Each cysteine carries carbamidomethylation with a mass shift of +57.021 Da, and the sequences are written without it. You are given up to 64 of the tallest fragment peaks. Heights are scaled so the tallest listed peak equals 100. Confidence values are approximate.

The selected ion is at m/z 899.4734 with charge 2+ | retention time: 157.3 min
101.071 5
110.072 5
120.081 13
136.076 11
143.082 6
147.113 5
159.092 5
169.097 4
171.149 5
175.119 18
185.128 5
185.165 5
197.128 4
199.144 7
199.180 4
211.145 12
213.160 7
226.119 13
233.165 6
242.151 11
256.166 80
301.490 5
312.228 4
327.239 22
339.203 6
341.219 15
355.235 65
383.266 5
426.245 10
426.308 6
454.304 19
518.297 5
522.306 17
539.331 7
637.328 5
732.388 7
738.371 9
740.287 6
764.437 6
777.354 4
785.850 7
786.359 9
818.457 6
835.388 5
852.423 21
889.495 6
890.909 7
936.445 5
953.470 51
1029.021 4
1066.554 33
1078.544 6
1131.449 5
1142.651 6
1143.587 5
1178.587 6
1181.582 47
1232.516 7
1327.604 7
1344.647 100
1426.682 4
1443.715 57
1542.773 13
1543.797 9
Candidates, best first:
* AAIVVYDITNTDTFVR (firm, 99%)
Modifications: none
Theoretical neutral mass: 1796.9309 Da
Matched intensity: 73%
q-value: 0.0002
Species: Gallus gallus
Precursor neutral mass: 1796.932 Da
Specificity: one end was not made by the enzyme
Order not fixed by the main ion series: N10-T11, T13-V15
Peak assignments:
ion	m/z
imm F	120.081
imm Y	136.076
b(2)	143.082
VV-CO internal	171.149
y(1)	175.119
AI internal	185.128
IV-CO internal	185.165
VV internal	199.144
IV internal	213.160
b(3)	256.166
IVV internal	312.228
a(4)	327.239
b(4)	355.235
AIVV internal	383.266
a(5)	426.308
b(5)	454.304
y(4)	522.306
y(5)	637.328
b(7)	732.388
y(7)-NH3	835.388
y(7)	852.423
y(8)-NH3	936.445
y(8)	953.470
y(9)	1066.554
y(10)	1181.582
y(11)	1344.647
y(12)-NH3	1426.682
y(12)	1443.715
y(13)	1542.773

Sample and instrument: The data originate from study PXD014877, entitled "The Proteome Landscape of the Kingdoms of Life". Conditions of this sample: organism: Gallus gallus; fraction: high-pH fraction 7. Digest: trypsin. Fragmentation: HCD; instrument: Q Exactive.